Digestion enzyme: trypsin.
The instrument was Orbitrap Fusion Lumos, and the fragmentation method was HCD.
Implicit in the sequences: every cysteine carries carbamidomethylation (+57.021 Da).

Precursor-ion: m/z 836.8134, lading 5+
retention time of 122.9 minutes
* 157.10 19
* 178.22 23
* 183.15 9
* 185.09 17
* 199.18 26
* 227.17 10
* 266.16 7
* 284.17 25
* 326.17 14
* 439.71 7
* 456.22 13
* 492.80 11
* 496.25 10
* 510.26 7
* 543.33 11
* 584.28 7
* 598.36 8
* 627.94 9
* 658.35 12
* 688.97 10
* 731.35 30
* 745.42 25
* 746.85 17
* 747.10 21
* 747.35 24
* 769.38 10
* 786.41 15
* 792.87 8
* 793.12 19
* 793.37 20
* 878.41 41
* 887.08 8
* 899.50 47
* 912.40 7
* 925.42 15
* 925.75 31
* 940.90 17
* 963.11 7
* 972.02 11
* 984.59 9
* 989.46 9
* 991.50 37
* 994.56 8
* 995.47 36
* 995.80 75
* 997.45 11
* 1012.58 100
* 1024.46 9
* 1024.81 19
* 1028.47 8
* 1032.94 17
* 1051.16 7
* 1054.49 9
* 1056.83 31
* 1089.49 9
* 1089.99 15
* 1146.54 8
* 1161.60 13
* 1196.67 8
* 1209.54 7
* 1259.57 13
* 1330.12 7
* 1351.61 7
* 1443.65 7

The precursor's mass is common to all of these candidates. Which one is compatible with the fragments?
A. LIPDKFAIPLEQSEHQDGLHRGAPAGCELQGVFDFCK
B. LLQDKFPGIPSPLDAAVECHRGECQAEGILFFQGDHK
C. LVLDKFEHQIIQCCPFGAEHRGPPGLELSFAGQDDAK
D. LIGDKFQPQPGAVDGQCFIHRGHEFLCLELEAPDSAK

B; LLQDKFPGIPSPLDAAVECHRGECQAEGILFFQGDHK. A count of matched b and y ions gives 2 for A, 22 for B, 0 for C and 2 for D.

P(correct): 99%
Ions assigned:
| m/z | ion |
|---|---|
| 157.10 | PS-CO internal |
| 185.09 | PS internal |
| 199.18 | a2 |
| 227.17 | b2 |
| 266.16 | y2-H2O |
| 284.17 | y2 |
| 326.17 | PLD internal |
| 439.71 | y7++ |
| 456.22 | y4 |
| 496.25 | y8++ |
| 510.26 | PSPLD internal |
| 584.28 | y5 |
| 598.36 | b5 |
| 731.35 | y6 |
| 745.42 | b6 |
| 878.41 | y7 |
| 887.08 | y23+++ |
| 899.50 | b8 |
| 925.42 | y24+++ |
| 925.75 | y24+++ isotope |
| 963.11 | y25+++ |
| 984.59 | a9 |
| 991.50 | y8 |
| 994.56 | b9-H2O |
| 995.47 | y26+++ |
| 995.80 | y26+++ isotope |
| 1012.58 | b9 |
| 1056.83 | y28+++ |
| 1161.60 | y10 |
| 1196.67 | b11 |
| 1209.54 | y20++ |
| 1330.12 | y23++ |